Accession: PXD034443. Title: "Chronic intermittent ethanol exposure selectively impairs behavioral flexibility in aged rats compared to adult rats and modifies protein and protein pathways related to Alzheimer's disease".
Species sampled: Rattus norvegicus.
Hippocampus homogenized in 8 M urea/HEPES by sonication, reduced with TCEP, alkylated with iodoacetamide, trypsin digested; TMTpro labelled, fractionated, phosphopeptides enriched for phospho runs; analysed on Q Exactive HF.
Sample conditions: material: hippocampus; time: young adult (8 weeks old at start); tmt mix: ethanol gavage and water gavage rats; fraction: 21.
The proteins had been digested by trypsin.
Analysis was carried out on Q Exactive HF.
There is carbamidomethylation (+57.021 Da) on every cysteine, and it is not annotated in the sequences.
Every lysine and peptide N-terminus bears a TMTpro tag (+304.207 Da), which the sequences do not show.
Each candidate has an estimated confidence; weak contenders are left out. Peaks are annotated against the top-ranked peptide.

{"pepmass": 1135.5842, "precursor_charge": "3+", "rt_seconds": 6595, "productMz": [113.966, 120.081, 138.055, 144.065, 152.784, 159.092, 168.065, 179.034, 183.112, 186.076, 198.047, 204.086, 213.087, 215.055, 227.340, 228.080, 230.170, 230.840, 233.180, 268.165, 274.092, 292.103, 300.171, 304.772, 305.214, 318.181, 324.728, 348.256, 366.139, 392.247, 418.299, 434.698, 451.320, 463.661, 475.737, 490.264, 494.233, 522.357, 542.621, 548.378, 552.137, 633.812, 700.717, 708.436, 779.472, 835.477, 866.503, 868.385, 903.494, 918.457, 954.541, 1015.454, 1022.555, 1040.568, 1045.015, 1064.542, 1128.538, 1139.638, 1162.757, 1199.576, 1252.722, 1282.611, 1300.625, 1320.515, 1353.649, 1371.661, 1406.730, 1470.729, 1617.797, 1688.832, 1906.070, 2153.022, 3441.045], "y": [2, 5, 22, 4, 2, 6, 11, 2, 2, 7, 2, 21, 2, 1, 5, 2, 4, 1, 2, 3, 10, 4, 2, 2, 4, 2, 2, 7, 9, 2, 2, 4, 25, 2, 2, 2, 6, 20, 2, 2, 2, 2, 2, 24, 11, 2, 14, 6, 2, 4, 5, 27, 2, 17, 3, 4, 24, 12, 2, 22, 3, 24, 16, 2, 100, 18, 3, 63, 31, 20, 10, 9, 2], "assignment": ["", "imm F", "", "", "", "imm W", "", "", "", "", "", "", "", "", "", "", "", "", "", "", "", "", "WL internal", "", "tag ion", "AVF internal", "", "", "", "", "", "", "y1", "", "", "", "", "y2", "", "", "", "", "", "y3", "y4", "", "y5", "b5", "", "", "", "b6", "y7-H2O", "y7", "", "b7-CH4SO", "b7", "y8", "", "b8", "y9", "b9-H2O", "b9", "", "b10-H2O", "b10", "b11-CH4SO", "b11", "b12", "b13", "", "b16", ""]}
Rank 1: GPM[Oxidation]M[Oxidation]DFLATAVFAFMWLVSSSAWAK
Confidence: near certain
Mods: oxidation on M3 and oxidation on M4; Calculated mass: 3403.7304 Da; Cleavages seen: 17 of 24; Protein: Synaptophysin (Syp, P07825); Location: 133-157; Precursor neutral mass: 3403.731 Da